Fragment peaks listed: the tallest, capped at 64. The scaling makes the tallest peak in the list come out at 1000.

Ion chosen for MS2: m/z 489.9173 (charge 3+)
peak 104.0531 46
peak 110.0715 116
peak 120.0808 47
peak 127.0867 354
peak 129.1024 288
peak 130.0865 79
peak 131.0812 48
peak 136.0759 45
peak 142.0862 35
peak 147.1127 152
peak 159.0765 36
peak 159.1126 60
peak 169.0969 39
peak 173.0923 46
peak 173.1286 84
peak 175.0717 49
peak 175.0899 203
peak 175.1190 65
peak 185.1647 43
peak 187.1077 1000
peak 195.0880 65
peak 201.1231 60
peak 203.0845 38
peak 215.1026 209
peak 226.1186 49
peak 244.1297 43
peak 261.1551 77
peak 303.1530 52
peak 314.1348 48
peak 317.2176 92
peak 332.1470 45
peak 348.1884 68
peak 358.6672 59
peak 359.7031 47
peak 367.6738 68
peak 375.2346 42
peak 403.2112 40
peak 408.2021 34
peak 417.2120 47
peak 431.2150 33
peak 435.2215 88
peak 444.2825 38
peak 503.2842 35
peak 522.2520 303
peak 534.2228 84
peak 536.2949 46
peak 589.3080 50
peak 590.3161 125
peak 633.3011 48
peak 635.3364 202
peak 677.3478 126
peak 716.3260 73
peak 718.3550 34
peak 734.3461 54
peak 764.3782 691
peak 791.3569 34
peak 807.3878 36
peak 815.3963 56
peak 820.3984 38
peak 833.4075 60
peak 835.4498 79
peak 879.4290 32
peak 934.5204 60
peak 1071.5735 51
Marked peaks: 147.1127 = y1 +K, 261.1551 = y2 +N, 131.0812 = y2²⁺, 348.1884 = y3 +S, 435.2215 = y4 +S, 522.2520 = y5 +S, 635.3364 = y6 +I, 835.4498 = y8 +TV, 934.5204 = y9 +V, 1071.5735 = y10 +H, 536.2949 = y10²⁺, 203.0845 = b2 +AM, 534.2228 = b5 +GHH, 633.3011 = b6 +V, 734.3461 = b7 +T, 367.6738 = b7²⁺, 833.4075 = b8 +V, 417.2120 = b8²⁺, 129.1024 = y1-H2O, 130.0865 = y1-NH3, 244.1297 = y2-NH3, 716.3260 = b7-H2O, 358.6672 = b7-H2O²⁺, 815.3963 = b8-H2O, 408.2021 = b8-H2O²⁺, 175.0899 = a2, 332.1470 = internal-GHH, 431.2150 = internal-GHHV, 104.0531 = imm M, 110.0715 = imm H
Peptide candidates:
  AMGHHVTVISSSNK (99%)
Modified residues: none
Molecular formula: C61H102N20O20S
Theoretical neutral mass: 1466.7300 Da
Precursor mass error: +0.1 ppm
Bond coverage: 11 of 13
Protein match: Cinnamyl alcohol dehydrogenase 5 (CAD5, O49482)
Residues: 202-215
Likely interfering peptide: DVSSSADGLK, charge 2, m/z 489.74; its peaks: 215.1026 = b2, 317.2176 = y3, 503.2842 = y5, 590.3161 = y6, 677.3478 = y7, 764.3782 = y8

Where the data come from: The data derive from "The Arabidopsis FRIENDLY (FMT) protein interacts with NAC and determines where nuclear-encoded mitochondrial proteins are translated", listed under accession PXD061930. Source species: Arabidopsis thaliana. Recorded for this sample: material: seedlings; time: 8 days growth, 6 h biotin labelling; medium: liquid medium; extract: streptavidin-purified biotinylated proteins, on-bead trypsin digest. For digestion, trypsin was used. Analysis was carried out on Q Exactive Plus.